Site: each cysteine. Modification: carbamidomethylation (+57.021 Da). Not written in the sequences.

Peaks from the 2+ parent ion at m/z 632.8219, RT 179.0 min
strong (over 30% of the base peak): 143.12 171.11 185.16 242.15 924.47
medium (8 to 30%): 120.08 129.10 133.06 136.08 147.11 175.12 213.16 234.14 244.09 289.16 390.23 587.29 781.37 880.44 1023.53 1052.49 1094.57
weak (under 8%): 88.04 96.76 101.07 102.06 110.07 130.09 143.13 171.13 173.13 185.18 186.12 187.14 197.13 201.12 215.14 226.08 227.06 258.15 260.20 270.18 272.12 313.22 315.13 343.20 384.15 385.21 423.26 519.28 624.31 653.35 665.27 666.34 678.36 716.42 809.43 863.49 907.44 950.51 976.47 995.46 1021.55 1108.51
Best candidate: LVGDVDFEGVSK
Confidence in the match: 99%
Modified residues: none
Formula: C56H89N13O20
Monoisotopic mass: 1263.6347 Da
Precursor mass error: -4.3 ppm
Explained intensity: 36%
Cleavages seen: 9 of 11
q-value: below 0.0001
Measured neutral mass: 1263.629 Da
Explained peaks: D immonium (88.04), E immonium (102.06), F immonium (120.08), y1-H2O (129.10), y1-NH3 (130.09), y1 (147.11), a2 (185.16), b2 (213.16), y2 (234.14), b3 (270.18), int(VGD) (272.12), b4 (385.21), y4 (390.23), y5 (519.28), p-NH3++ (624.31), y6 (666.34), y7 (781.37), y8 (880.44), y9 (995.46), y10 (1052.49)

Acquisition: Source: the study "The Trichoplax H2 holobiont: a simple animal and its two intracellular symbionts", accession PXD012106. The sample was prepared from Trichoplax sp. H2. Proteolysis was carried out with trypsin. MS instrument: Q Exactive | fragmentation: HCD.